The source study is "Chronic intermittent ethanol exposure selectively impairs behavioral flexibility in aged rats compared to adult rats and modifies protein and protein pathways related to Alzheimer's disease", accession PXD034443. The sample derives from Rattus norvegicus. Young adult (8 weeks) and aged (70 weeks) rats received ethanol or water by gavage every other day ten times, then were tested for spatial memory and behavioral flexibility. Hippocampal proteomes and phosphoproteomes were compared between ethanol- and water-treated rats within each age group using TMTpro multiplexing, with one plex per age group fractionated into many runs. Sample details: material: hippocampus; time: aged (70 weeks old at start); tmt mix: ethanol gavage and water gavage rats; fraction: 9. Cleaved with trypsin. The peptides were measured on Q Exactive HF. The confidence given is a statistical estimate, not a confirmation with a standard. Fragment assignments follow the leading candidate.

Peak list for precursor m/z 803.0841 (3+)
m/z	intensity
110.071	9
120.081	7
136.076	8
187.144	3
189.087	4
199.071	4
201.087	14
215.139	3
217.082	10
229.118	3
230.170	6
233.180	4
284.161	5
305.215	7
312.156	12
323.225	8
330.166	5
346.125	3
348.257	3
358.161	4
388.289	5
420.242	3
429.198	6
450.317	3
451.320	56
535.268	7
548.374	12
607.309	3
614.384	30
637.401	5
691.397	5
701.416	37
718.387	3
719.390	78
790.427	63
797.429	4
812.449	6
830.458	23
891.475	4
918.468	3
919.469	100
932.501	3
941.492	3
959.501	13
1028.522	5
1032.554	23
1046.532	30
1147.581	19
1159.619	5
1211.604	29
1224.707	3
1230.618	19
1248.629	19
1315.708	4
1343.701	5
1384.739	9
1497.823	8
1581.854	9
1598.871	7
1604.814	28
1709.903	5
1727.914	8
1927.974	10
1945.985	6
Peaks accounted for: {"b6": 919.469, "b4": 719.390, "b5": 790.427, "y1": 451.320, "y3": 701.416, "y6": 1046.532, "y2": 614.384, "y4": 830.458, "b7": 1032.554, "b8": 1147.581, "b9-H2O": 1230.618, "b9": 1248.629, "internal AE": 201.087, "y5": 959.501, "internal LDT-H2O": 312.156, "internal DT": 217.082, "Imm-Y": 136.076, "intact tag": 305.215, "b2": 535.268, "internal AELD": 429.198, "y4-H2O": 812.449, "y6-H2O": 1028.522, "a4": 691.397, "b10-H2O": 1343.701, "internal LDT": 330.166, "y7": 1159.619, "a6": 891.475, "internal DT-H2O": 199.071, "internal DT-CO": 189.087, "internal ELD": 358.161, "internal TL": 215.139, "y5-H2O": 941.492, "internal TL-CO": 187.144, "internal SEE": 346.125, "internal LD": 229.118, "b1": 420.242}
ID: [+304.2071]-DDAIAELDTLSEESYK[+304.2071]
Est. probability: 99%
Modifications: a TMTpro tag on the N-terminus and a TMTpro tag on K16; Share of listed intensity explained: 75%; Cleavages seen: 14 of 15; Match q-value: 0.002; Neutral mass: 2406.230 Da; Specificity: one end was not made by the enzyme; Order taken from the database: A3-I4